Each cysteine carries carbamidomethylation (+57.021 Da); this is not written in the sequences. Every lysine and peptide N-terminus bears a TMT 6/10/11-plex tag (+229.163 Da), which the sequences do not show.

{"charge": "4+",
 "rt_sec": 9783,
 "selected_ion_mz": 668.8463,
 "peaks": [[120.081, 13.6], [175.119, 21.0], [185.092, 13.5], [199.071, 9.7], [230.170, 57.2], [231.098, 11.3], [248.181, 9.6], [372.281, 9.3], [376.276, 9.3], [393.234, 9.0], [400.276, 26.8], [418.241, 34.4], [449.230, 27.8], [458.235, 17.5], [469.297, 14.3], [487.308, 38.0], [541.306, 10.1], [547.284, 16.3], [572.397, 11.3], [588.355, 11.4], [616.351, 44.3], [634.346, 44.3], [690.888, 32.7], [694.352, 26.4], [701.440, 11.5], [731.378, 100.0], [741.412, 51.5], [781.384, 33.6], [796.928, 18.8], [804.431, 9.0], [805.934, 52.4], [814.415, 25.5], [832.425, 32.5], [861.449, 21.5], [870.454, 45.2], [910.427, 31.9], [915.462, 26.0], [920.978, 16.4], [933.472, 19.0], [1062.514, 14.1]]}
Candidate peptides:
- GLSEDTTEETLKESFEGSVR - 0.99
Molecular formula: C108[13C]8H188N26[15N]2O43
Error: -1.2 ppm
Matched intensity: 90%
Bond coverage: 16 of 19
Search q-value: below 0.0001
Organism: Mus musculus
Observed mass: 2671.356 Da
Fragment matches: 175.119 (y1+ +R); 418.241 (y4+ +GSV); 547.284 (y5+ +E); 694.352 (y6+ +F); 781.384 (y7+ +S); 910.427 (y8+ +E); 634.346 (y9++ +K); 690.888 (y10++ +L); 741.412 (y11++ +T); 805.934 (y12++ +E); 870.454 (y13++ +E); 920.978 (y14++ +T); 400.276 (b2+ +GL); 487.308 (b3+ +S); 616.351 (b4+ +E); 731.378 (b5+ +D); 832.425 (b6+ +T); 933.472 (b7+ +T); 1062.514 (b8+ +E); 796.928 (y12-H2O++); 861.449 (y13-H2O++); 469.297 (b3-H2O+); 814.415 (b6-H2O+); 915.462 (b7-H2O+); 372.281 (a2+); 588.355 (a4+); 804.431 (a6+); 231.098 (internal TE); 572.397 (internal TLK); 701.440 (internal ETLK); 120.081 (immonium F); 230.170 (cleaved tag)

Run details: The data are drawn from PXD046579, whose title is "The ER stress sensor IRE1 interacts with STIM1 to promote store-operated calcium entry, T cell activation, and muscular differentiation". Sampled organism(s): Mus musculus. Sample conditions: strain: mouse embryonic fibroblasts; material: cells; medium: 25 mM glucose medium; extract: Fe-NTA phosphopeptide enrichment; mixed genotypes: IRE1 knockout and IRE1 knockout with IRE1-HA re-expression. Enzyme: trypsin. MS instrument: Orbitrap Fusion Lumos | fragmentation: HCD.